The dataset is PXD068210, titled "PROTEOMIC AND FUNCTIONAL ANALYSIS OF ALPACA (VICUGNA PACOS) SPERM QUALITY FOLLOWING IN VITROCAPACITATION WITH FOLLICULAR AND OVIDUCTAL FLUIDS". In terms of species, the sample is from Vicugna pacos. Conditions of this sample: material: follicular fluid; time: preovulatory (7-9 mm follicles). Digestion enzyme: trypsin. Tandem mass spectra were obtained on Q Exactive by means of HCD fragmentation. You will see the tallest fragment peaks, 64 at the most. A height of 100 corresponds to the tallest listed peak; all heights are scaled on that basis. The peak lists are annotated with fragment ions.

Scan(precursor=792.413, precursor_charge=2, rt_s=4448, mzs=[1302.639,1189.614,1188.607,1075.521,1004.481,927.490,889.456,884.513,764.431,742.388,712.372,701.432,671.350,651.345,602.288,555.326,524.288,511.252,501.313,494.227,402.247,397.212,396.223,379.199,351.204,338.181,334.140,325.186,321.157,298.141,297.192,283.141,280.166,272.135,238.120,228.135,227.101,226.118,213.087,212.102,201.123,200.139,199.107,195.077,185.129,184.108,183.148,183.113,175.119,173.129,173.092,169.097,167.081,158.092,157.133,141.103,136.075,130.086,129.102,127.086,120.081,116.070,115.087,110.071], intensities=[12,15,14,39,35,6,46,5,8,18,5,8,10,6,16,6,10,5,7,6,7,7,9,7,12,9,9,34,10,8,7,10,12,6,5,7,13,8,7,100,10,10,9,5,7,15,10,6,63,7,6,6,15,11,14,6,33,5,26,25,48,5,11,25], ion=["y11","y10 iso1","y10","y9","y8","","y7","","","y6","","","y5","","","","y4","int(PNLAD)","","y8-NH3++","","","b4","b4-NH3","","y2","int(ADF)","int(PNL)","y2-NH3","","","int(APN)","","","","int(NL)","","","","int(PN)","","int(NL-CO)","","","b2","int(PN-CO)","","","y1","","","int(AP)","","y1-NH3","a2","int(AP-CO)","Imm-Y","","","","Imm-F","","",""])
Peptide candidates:
1. IAPNLADFAFSVYR	secure, 99%
Formula: C75H110N18O20 | Explained intensity: 66% | Cleavages seen: 11 of 13 | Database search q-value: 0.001 | Order not fixed by the main ion series: I1-A2, S11-V12